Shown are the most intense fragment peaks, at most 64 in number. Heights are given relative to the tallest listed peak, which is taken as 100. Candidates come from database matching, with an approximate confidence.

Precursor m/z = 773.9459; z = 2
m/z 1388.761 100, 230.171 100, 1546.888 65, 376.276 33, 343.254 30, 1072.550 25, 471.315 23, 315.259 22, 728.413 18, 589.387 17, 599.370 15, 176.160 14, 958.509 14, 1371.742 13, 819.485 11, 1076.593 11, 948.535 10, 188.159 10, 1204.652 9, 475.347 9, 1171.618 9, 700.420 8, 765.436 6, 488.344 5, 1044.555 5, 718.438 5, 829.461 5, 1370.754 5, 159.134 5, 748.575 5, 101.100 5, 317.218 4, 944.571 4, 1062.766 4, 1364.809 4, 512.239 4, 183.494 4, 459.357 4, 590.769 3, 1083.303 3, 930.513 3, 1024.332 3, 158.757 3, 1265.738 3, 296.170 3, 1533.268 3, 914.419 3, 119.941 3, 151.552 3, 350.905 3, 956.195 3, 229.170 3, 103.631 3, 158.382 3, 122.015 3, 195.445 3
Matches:
1. (tmt)-LQQETENVK(tmt) (very high)
Modifications: a TMT 6/10/11-plex tag on the N-terminus and a TMT 6/10/11-plex tag on K9
Elemental formula: C61[13C]8H117N15[15N]2O22
Calculated monoisotopic mass: 1545.8768 Da
Share of listed intensity explained: 65%
Measured neutral mass: 1545.877 Da
Residues the ladder does not order: none
Fragment assignments:
cleaved tag 230.171
a(1) 315.259
b(1) 343.254
y(1) 376.276
b(2) 471.315
y(2) 475.347
y(3) 589.387
b(3) 599.370
y(4)-18 700.420
y(4) 718.438
b(4) 728.413
p-17(2+) 765.436
y(5) 819.485
b(5) 829.461
y(6)-18 930.513
y(6) 948.535
b(6) 958.509
a(7) 1044.555
b(7) 1072.550
y(7) 1076.593
b(8) 1171.618
y(8) 1204.652
p 1546.888

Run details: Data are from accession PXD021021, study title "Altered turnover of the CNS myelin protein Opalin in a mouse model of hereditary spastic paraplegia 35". Sample organism: Mus musculus. Sample details: material: brain myelin; mixed conditions: wild type and FA2H knockout at 6, 13 and 17 months. Enzymatic digestion was performed using trypsin. The instrument in this experiment was LTQ Orbitrap Velos. These are deconvoluted peaks, so an ion of higher charge, the precursor included, can appear at its 1+ m/z.